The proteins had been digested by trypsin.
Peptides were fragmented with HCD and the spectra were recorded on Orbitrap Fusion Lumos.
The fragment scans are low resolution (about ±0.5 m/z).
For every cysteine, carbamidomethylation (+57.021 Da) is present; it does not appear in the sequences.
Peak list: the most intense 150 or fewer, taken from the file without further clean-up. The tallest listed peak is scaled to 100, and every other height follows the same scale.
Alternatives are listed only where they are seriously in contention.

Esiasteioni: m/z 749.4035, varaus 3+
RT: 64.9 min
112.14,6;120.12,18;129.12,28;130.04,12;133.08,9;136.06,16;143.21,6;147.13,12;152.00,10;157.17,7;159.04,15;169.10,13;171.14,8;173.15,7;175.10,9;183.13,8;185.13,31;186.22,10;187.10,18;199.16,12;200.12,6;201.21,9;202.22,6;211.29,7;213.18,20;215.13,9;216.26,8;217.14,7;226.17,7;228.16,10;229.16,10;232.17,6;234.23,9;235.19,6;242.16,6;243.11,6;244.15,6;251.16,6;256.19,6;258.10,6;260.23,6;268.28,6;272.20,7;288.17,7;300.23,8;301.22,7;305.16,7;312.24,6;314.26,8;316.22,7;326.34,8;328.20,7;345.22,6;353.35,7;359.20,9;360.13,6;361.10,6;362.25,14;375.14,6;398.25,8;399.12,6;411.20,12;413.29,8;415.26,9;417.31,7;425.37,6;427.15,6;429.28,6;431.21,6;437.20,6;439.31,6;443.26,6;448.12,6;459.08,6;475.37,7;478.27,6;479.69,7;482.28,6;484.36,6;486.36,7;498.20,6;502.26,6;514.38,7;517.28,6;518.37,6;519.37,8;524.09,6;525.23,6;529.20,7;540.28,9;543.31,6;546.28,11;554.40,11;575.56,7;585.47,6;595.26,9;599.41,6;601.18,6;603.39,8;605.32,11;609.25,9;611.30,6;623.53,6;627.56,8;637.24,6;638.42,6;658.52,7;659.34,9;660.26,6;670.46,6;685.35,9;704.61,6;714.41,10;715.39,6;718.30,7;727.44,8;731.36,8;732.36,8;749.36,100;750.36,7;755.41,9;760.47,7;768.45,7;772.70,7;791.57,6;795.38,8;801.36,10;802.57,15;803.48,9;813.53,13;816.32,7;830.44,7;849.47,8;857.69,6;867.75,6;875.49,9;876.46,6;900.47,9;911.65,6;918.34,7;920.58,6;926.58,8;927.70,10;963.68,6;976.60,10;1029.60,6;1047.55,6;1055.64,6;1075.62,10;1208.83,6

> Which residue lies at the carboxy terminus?
Lysine (K).

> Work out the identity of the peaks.
y1-H2O+ (129.12); y1+ (147.13); a2+ (185.13); b2+ (213.18); y2+ (234.23); y3-NH3+ (288.17); y3+ (305.16); b3+ (314.26); y4-NH3+ (345.22); y4+ (362.25); b4+ (411.20); y5+ (475.37); b5+ (540.28); y6+ (546.28); y7+ (659.34); y8+ (760.47); b8+ (813.53); y9+ (875.49); y9+ iso1 (876.46); b9+ (926.58); y10+ (976.60); y11+ (1047.55)

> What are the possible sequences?
VITPETTALLCATDTLALGASK [99%]

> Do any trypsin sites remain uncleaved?
Zero missed sites.

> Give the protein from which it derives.
HTH-type transcriptional regulator TreR (treR, P36673), residues 228 to 249.